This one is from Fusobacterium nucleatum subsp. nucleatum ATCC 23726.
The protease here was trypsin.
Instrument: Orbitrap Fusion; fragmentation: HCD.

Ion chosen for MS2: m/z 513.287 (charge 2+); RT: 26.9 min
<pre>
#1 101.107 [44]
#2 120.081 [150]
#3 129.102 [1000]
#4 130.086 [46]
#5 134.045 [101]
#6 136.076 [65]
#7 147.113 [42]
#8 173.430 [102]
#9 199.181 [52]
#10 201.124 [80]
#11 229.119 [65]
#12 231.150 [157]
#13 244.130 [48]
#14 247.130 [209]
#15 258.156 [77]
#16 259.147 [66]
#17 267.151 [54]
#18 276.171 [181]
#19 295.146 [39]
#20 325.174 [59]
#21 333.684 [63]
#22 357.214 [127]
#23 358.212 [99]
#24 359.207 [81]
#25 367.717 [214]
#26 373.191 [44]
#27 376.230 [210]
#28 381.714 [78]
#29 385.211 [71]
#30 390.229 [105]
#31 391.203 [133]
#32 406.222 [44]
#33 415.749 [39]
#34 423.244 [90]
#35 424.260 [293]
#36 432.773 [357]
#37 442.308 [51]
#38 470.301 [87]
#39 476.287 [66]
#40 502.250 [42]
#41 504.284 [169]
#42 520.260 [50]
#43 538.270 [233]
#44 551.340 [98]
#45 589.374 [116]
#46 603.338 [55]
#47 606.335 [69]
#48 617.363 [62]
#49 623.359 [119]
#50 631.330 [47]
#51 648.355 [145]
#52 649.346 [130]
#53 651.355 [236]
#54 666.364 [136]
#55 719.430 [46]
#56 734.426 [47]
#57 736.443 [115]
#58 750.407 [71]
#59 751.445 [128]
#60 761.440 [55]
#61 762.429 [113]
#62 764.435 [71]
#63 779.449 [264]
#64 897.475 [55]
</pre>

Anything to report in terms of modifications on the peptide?
No reportable modification.

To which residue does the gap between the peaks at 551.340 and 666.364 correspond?
The spacing of 115.024 matches aspartate (D), whose residue mass is 115.027.

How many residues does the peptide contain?
It contains 8 residues.

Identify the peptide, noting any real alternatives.
KFFKDIID
Estimated probability: 99%

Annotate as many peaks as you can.
a1 (101.107), imm F (120.081), y1 (134.045), y2-H2O (229.119), y2 (247.130), b2-H2O (258.156), b2-NH3 (259.147), b2 (276.171), b5-NH3++ (325.174), b5++ (333.684), KDI internal (357.214), b6-NH3++ (381.714), b6++ (390.229), FKD internal (391.203), b3 (423.244), KDII internal (470.301), p-H2O++ (504.284), FFKD internal (538.270), b4 (551.340), y5 (603.338), b5-H2O (648.355), b5-NH3 (649.346), b5 (666.364), y6 (750.407), b6-H2O (761.440), b6-NH3 (762.429), b6 (779.449), y7 (897.475)

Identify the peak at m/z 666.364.
The signal at m/z 666.364 corresponds to b5, namely the first 5 residues (KFFKD), charge 1+.

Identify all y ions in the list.
y1, y2, y5, y6 and y7.

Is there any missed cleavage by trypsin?
Count: 2. Location: after K1 and K4.

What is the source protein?
Chaperone protein DnaJ (dnaJ, Q8RH03), residues 385 to 392.